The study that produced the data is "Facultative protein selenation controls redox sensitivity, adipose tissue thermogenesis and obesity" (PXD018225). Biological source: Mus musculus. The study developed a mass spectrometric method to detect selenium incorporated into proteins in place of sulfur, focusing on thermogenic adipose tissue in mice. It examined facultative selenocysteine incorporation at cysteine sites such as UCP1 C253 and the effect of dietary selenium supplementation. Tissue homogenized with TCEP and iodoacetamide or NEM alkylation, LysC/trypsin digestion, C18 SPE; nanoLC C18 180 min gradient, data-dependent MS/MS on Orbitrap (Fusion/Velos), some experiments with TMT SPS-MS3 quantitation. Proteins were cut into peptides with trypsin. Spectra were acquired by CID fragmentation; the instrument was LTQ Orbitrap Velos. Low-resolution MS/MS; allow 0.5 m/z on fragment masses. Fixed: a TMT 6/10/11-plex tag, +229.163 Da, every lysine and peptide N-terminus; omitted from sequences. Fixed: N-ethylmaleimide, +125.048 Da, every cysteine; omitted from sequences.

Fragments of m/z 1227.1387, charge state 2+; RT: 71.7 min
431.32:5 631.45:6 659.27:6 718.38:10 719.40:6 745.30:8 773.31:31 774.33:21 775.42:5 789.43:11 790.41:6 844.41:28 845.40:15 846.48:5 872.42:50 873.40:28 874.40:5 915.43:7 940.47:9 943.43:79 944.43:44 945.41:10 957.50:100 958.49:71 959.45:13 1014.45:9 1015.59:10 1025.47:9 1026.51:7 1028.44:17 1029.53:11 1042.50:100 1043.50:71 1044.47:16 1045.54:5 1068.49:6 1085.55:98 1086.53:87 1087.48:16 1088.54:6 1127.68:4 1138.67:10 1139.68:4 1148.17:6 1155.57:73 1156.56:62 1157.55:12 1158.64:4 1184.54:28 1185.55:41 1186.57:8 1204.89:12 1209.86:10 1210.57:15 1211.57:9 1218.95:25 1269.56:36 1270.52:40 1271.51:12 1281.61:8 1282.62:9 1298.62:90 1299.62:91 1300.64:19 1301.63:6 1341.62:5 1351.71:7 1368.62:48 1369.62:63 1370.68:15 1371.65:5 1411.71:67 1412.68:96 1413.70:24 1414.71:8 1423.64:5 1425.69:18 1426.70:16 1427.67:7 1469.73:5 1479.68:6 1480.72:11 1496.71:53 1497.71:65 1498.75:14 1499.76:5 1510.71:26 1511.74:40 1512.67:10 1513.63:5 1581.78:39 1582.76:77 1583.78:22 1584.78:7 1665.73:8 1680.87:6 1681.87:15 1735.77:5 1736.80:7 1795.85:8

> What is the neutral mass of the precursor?
The neutral mass is 2452.263 Da, from (m/z − 1.00728) × 2.

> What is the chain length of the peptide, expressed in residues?
Peptide length = 22 residues.

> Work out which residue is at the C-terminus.
R = arginine.

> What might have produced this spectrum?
{"SNCNVAVINVGAPAAGMNAAVR": "near certain"}

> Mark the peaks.
m/z 431.32: b(2)
m/z 659.27: b(3)
m/z 718.38: y(7)
m/z 719.40: y(7) isotope
m/z 745.30: a(4)
m/z 773.31: b(4)
m/z 789.43: y(8)
m/z 790.41: y(8) isotope
m/z 844.41: a(5)
m/z 872.42: b(5)
m/z 873.40: b(5) isotope
m/z 915.43: a(6)
m/z 940.47: y(10)-NH3
m/z 943.43: b(6)
m/z 944.43: b(6) isotope
m/z 957.50: y(10)
m/z 958.49: y(10) isotope
m/z 1014.45: a(7)
m/z 1025.47: b(7)-NH3
m/z 1026.51: b(7)-NH3 isotope
m/z 1028.44: y(11)
m/z 1029.53: y(11) isotope
m/z 1042.50: b(7)
m/z 1043.50: b(7) isotope
m/z 1068.49: y(12)-NH3
m/z 1085.55: y(12)
m/z 1127.68: a(8)
m/z 1138.67: b(8)-NH3
m/z 1139.68: b(8)-NH3 isotope
m/z 1155.57: b(8)
m/z 1156.56: b(8) isotope
m/z 1184.54: y(13)
m/z 1269.56: b(9)
m/z 1281.61: y(14)-NH3
m/z 1298.62: y(14)
m/z 1299.62: y(14) isotope
m/z 1351.71: b(10)-NH3
m/z 1368.62: b(10)
m/z 1411.71: y(15)
m/z 1425.69: b(11)
m/z 1426.70: b(11) isotope
m/z 1479.68: b(12)-NH3
m/z 1496.71: b(12)
m/z 1510.71: y(16)
m/z 1581.78: y(17)
m/z 1680.87: y(18)
m/z 1735.77: b(15)
m/z 1736.80: b(15) isotope

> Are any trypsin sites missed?
No.

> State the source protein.
ATP-dependent 6-phosphofructokinase, platelet type (Pfkp, Q9WUA3), residues 408 to 429.